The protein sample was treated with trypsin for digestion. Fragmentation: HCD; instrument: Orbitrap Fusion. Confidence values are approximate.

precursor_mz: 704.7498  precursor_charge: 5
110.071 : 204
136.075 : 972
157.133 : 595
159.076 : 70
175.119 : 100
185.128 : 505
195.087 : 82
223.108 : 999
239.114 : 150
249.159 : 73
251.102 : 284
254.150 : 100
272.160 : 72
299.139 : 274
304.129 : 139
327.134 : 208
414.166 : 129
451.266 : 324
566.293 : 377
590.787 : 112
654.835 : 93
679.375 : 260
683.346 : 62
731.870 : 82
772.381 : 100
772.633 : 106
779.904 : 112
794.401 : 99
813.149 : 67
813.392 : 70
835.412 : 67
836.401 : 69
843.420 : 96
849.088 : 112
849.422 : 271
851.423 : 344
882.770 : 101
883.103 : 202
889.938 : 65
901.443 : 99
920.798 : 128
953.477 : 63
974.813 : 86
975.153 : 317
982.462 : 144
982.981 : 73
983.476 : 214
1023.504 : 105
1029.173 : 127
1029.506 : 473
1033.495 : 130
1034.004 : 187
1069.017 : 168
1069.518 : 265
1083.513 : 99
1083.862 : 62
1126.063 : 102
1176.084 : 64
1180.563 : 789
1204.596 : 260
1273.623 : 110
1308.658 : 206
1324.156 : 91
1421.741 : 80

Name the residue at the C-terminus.
Residue: arginine (R).

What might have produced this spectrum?
1) IASYYYITHGTIATYNEHLKPTMGDIDLYR - secure

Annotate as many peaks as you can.
Imm-H	110.071
Imm-Y	136.075
a2	157.133
int AS	159.076
y1	175.119
b2	185.128
int HG	195.087
int SY-CO	223.108
int TH	239.114
int SY	251.102
b3-H2O	254.150
b3	272.160
int YY-CO	299.139
int YY	327.134
int SYY	414.166
y3	451.266
y4	566.293
y10²⁺	590.787
y11²⁺	654.835
y5	679.375
b12-H2O²⁺	683.346
y13²⁺	779.904
y6	794.401
y14-H2O²⁺	835.412
y22³⁺	849.088
y22³⁺ isotope	849.422
y7	851.423
y23³⁺	882.770
y23³⁺ isotope	883.103
y15²⁺	901.443
y25³⁺	974.813
y8	982.462
y16²⁺	982.981
y26³⁺	1029.173
y17²⁺	1033.495
y17²⁺ isotope	1034.004
y18²⁺	1069.017
y18²⁺ isotope	1069.518
y9	1083.513
y20²⁺	1176.084
y10	1180.563
y21²⁺	1204.596
y11	1308.658
y12	1421.741

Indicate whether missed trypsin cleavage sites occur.
It has none.